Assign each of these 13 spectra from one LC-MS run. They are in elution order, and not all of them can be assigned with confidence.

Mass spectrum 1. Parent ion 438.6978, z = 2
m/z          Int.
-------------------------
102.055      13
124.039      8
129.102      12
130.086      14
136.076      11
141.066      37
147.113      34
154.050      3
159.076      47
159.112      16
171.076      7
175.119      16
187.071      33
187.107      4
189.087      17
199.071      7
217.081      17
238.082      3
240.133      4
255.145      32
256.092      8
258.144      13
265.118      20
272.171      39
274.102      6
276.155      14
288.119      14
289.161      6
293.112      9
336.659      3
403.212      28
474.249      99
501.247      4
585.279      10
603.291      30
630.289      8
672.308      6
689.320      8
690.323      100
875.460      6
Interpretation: GESEAMPR (prob. 99%)
Peak identities:
ion	m/z
imm(E)	102.055
a2	159.076
y1	175.119
b2	187.071
internal ES-CO	189.087
internal ES-H2O	199.071
internal ES	217.081
y2-NH3	255.145
b3-H2O	256.092
y2	272.171
b3	274.102
internal SEA	288.119
y6-H2O^2+	336.659
y3	403.212
y4	474.249
y5-H2O	585.279
y5	603.291
y6-H2O	672.308
y6	690.323

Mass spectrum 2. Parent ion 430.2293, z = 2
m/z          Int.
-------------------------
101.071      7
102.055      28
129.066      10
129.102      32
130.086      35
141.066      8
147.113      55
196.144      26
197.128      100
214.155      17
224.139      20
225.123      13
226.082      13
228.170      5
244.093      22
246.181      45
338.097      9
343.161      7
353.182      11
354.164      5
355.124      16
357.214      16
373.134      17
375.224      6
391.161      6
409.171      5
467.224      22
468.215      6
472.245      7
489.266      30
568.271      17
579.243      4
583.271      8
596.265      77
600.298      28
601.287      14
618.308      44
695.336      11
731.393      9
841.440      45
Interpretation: QLENEVK (prob. 99%)
Peak identities:
ion	m/z
a1	101.071
imm(E)	102.055
y1-H2O	129.102
y1-NH3	130.086
y1	147.113
a2	214.155
b2-H2O	224.139
b2-NH3	225.123
internal EN-H2O	226.082
y2-H2O	228.170
internal EN	244.093
y2	246.181
internal NEV	343.161
b3-H2O	353.182
b3-NH3	354.164
internal ENE-H2O	355.124
y3-H2O	357.214
internal ENE	373.134
y3	375.224
b4-H2O	467.224
y4	489.266
b5-H2O	596.265
y5-H2O	600.298
y5-NH3	601.287
y5	618.308
b6-H2O	695.336
y6	731.393

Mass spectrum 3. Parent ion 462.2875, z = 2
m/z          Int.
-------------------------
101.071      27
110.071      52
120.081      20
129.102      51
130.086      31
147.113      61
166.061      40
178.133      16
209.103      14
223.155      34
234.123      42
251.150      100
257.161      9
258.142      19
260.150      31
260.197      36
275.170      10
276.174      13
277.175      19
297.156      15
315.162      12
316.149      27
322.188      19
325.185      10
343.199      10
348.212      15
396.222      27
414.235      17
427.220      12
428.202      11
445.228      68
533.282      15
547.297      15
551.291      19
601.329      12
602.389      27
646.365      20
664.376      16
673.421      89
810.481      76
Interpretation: LHAAATVIK (prob. 99%)
Peak identities:
ion	m/z
imm(H)	110.071
y1-H2O	129.102
y1-NH3	130.086
y1	147.113
internal HA	209.103
a2	223.155
b2	251.150
y2	260.197
b3	322.188
internal AATV	343.199
b6-H2O	547.297
y6	602.389
b7-H2O	646.365
b7	664.376
y7	673.421
y8	810.481

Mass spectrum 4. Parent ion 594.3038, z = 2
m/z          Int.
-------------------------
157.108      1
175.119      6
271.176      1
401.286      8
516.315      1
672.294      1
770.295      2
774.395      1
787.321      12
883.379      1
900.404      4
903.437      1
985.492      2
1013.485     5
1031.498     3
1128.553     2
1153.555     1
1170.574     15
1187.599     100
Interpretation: RQEEEDLLR (prob. 99%)
Peak identities:
ion	m/z
y1-H2O	157.108
y1	175.119
y2-NH3	271.176
y3	401.286
y4	516.315
b5	672.294
b6-NH3	770.295
y6	774.395
b6	787.321
b7-NH3	883.379
b7	900.404
y7	903.437
a8	985.492
b8	1013.485
y8	1031.498
prec	1187.599

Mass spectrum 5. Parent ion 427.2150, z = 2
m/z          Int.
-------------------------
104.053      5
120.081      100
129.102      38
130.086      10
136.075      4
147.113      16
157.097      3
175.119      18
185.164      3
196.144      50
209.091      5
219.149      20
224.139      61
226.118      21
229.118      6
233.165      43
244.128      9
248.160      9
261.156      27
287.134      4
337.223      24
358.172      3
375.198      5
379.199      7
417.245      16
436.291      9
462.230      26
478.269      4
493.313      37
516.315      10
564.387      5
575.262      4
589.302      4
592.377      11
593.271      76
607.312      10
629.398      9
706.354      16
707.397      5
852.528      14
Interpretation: FLMSAER (prob. 99%)
Peak identities:
ion	m/z
imm(M)	104.053
imm(F)	120.081
y1	175.119
a2	233.165
b2	261.156
y2-NH3	287.134
y3-NH3	358.172
y3	375.198
y4	462.230
y5-H2O	575.262
y5	593.271
y6	706.354

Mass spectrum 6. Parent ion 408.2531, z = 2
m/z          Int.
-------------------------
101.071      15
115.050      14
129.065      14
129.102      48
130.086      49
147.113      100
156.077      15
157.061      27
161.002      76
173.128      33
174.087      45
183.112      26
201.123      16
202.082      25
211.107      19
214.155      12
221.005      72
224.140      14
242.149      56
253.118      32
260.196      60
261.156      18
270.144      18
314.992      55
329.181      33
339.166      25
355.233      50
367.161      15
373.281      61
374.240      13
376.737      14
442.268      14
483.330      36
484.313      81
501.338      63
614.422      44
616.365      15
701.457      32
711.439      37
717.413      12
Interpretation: NSIQLLK (prob. 99%)
Peak identities:
ion	m/z
imm(Q)	101.071
y1-H2O	129.102
y1-NH3	130.086
y1	147.113
a2	174.087
b2	202.082
y2	260.196
internal SIQ	329.181
internal IQL	355.233
y3	373.281
internal SIQL	442.268
y4-H2O	483.330
y4-NH3	484.313
y4	501.338
y5	614.422
y6	701.457

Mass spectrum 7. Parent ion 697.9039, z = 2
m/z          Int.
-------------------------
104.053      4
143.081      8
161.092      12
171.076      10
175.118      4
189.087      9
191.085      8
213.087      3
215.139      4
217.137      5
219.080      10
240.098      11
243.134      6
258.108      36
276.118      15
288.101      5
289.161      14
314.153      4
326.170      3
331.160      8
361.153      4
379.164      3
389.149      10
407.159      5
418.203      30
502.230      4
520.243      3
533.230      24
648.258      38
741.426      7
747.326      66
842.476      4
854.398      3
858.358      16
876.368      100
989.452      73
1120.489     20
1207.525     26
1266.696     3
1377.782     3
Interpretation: KPDIVTPNGLNVK (prob. 80%)
Peak identities:
ion	m/z
y7	741.426
y8	842.476
y12	1266.696

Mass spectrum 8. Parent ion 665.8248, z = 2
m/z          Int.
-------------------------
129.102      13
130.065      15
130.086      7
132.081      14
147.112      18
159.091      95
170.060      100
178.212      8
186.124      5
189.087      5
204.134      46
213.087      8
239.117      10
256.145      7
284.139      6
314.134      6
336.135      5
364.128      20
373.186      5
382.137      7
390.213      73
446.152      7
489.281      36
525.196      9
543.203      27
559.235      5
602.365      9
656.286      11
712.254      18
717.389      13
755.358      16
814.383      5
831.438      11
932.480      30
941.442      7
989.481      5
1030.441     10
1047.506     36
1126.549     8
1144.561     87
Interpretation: WPDTNDIVWGK (prob. 99%)
Peak identities:
ion	m/z
y1-H2O	129.102
y1-NH3	130.086
y1	147.112
imm(W)	159.091
y2-H2O	186.124
y2	204.134
internal PD	213.087
a2	256.145
b2	284.139
internal PDT	314.134
y3-NH3	373.186
y3	390.213
internal DTND	446.152
y4	489.281
internal PDTND	543.203
y5	602.365
internal PDTNDI	656.286
b6-NH3	712.254
y6	717.389
y7	831.438
y8	932.480
b8	941.442
y9	1047.506
y10-H2O	1126.549
y10	1144.561

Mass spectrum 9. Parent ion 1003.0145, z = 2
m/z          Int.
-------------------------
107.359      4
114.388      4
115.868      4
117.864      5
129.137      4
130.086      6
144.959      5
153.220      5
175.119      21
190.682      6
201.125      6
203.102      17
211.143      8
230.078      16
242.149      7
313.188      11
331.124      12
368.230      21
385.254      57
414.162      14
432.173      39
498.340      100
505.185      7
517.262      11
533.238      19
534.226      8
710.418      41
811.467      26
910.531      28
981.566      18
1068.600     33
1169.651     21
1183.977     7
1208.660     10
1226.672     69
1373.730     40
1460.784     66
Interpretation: TTNDISFGTSAVTPDIPLR (prob. 99%)
Peak identities:
ion	m/z
y1	175.119
internal IS	201.125
b2	203.102
internal IP	211.143
internal ND	230.078
internal TND	331.124
y3-NH3	368.230
y3	385.254
b4-H2O	414.162
b4	432.173
y4	498.340
y6	710.418
y7	811.467
y8	910.531
y9	981.566
y10	1068.600
y11	1169.651
y12-H2O	1208.660
y12	1226.672
y13	1373.730
y14	1460.784

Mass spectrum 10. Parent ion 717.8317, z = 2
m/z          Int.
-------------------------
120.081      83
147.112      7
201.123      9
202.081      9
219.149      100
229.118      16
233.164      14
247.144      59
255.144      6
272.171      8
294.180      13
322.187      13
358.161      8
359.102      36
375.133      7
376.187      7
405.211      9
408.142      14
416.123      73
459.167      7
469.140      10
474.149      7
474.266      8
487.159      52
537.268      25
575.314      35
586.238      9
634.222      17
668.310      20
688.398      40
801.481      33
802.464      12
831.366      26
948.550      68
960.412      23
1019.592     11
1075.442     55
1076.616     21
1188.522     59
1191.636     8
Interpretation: VFLDEYMNEFK (prob. 99%)
Peak identities:
ion	m/z
imm(F)	120.081
y1	147.112
internal LD-CO	201.123
a2	219.149
internal LD	229.118
b2	247.144
y2	294.180
internal LDE	358.161
internal MNE	375.133
internal FLD	376.187
y3-H2O	405.211
internal DEY	408.142
y4	537.268
y5	668.310
y6	831.366
y7	960.412
y8	1075.442
y9	1188.522

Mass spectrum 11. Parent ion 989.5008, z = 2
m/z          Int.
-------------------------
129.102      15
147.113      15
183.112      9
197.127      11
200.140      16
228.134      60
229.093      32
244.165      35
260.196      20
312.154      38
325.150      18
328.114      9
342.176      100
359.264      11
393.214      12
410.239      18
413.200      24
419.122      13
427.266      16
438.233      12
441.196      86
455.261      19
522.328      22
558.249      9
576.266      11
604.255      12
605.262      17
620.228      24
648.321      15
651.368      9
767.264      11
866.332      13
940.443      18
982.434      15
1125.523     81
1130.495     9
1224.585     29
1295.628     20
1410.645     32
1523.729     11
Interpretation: INNLLDAVGQC[Carbamidomethyl]EEYVLK (prob. 99%)
Peak identities:
ion	m/z
y1-H2O	129.102
y1	147.113
a2	200.140
b2	228.134
internal NN	229.093
y2	260.196
b3-NH3	325.150
b3	342.176
y3	359.264
internal C[Carbamidomethyl]EE	419.122
a4	427.266
b4-NH3	438.233
b4	455.261
y4	522.328
y11^2+	648.321
y5	651.368
y7	940.443
y9	1125.523
y10	1224.585
y11	1295.628
y12	1410.645
y13	1523.729

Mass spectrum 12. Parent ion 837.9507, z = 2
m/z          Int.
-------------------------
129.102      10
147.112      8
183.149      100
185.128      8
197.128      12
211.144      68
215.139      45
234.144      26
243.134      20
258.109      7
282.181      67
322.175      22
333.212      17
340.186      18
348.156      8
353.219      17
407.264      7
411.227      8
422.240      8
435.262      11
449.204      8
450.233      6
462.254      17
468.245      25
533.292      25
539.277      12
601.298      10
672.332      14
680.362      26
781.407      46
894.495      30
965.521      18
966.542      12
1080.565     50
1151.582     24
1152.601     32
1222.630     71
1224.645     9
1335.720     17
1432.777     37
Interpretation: ELPLAADALTFAEVSK (prob. 99%)
Peak identities:
ion	m/z
y1-H2O	129.102
y1	147.112
internal LP-CO	183.149
internal LA	185.128
internal LP	211.144
a2	215.139
y2	234.144
b2	243.134
internal AAD	258.109
internal PLA	282.181
b3-H2O	322.175
y3	333.212
b3	340.186
internal FAE	348.156
internal PLAA	353.219
b4-H2O	435.262
internal TFAE	449.204
y4	462.254
internal PLAAD	468.245
y5	533.292
y6	680.362
b8	781.407
b9	894.495
y9	965.521
y10	1080.565
y11	1151.582
y12	1222.630
y13	1335.720
y14	1432.777

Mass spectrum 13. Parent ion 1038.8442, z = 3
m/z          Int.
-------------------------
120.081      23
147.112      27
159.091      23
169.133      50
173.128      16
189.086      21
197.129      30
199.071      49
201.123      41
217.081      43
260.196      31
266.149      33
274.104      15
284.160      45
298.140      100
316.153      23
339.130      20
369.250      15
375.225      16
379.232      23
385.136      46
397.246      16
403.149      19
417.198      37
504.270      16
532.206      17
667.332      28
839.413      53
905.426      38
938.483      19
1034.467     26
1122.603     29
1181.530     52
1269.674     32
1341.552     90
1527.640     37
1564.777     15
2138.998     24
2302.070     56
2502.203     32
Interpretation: DTVTPVSIYSGDESVASHFALVTAYEDIK (prob. 99%)
Peak identities:
ion	m/z
imm(F)	120.081
y1	147.112
internal PV-CO	169.133
internal TV-CO	173.128
a2	189.086
internal PV	197.129
b2-H2O	199.071
internal TV	201.123
b2	217.081
y2	260.196
internal PVS-H2O	266.149
internal PVS	284.160
b3-H2O	298.140
b3	316.153
y3	375.225
internal VTPV	397.246
b4	417.198
y4	504.270
y5	667.332
y7	839.413
y8	938.483
y10	1122.603
y11	1269.674
y14	1564.777
y20	2138.998
y21	2302.070
y23	2502.203

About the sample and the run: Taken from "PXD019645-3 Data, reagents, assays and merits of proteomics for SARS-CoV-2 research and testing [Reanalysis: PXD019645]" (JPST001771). Conditions of this sample: material: cells. Proteins were proteolysed with trypsin. What were the spectra measured on? Orbitrap Fusion Lumos.